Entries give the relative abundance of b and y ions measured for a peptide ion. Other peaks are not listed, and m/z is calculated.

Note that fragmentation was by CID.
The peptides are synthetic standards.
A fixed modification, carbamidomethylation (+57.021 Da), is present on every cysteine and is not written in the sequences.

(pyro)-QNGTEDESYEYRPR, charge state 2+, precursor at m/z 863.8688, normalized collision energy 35
272.172 [70] = y2, 384.151 [30] = b4, 428.273 [20] = y3, 485.741 [260] = y7++, 513.194 [50] = b5, 550.262 [999] = y8++
591.336 [320] = y4, 607.775 [250] = y9++, 628.221 [40] = b6, 672.297 [30] = y10++, 720.379 [40] = y5, 722.821 [20] = y11++
751.331 [90] = y12++, 757.263 [50] = b7, 808.353 [30] = y13++, 844.296 [30] = b8, 883.442 [30] = y6, 970.474 [60] = y7
1099.517 [20] = y8, 1136.401 [10] = b10, 1214.544 [10] = y9, 1455.566 [110] = b12, 1552.619 [10] = b13

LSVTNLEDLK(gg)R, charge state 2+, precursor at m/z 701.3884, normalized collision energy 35
201.123 [20] = b2, 300.192 [30] = b3, 387.709 [30] = y5++, 401.239 [120] = b4, 417.257 [290] = y2, 444.251 [40] = y6++
501.272 [90] = y7++, 515.282 [120] = b5, 530.341 [370] = y3, 551.796 [370] = y8++, 601.330 [589] = y9++, 614.333 [150] = b10++
628.366 [300] = b6, 644.846 [819] = y10++, 645.368 [619] = y4, 757.409 [110] = b7, 774.410 [999] = y5, 872.436 [180] = b8
887.495 [460] = y6, 985.520 [70] = b9, 1001.537 [400] = y7, 1102.585 [400] = y8, 1201.654 [50] = y9, 1227.658 [180] = b10
1288.686 [10] = y10

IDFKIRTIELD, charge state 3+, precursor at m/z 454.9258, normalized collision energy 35
134.045 [57] = y1, 229.118 [57] = b2, 247.129 [57] = y2, 376.171 [23] = y3, 494.303 [115] = b8++, 558.824 [356] = b9++
567.830 [138] = y9++, 615.366 [999] = b10++, 625.343 [115] = y10++